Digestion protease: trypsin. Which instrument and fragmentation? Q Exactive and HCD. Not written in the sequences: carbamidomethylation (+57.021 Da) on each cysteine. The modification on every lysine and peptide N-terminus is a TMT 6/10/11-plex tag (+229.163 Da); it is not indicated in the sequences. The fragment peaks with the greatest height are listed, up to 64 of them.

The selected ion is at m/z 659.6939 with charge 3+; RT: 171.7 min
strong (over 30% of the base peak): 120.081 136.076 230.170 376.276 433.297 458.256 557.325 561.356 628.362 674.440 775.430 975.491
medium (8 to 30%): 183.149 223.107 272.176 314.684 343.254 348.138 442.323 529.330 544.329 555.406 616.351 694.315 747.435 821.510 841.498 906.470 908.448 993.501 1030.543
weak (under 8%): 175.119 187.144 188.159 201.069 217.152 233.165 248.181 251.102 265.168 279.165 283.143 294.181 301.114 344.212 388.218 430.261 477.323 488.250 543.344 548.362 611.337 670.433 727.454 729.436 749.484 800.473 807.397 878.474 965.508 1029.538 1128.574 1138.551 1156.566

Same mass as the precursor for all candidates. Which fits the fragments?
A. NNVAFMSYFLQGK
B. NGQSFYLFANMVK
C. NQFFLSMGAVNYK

Answer: A

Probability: 99%
Annotated peaks: {"immonium F": 120.081, "immonium Y": 136.076, "y2^2+": 217.152, "internal-SY-CO": 223.107, "tag ion": 230.170, "internal-SY": 251.102, "b1": 344.212, "y1": 376.276, "a2": 430.261, "y2": 433.297, "b2": 458.256, "a3": 529.330, "y3-H2O": 543.344, "y3-NH3": 544.329, "b3": 557.325, "y3": 561.356, "b4-NH3": 611.337, "b4": 628.362, "y4": 674.440, "a5": 747.435, "b5": 775.430, "y5": 821.510, "a6": 878.474, "b6": 906.470, "a7": 965.508, "b7-H2O": 975.491, "b7": 993.501, "a8": 1128.574, "b8-H2O": 1138.551, "b8": 1156.566}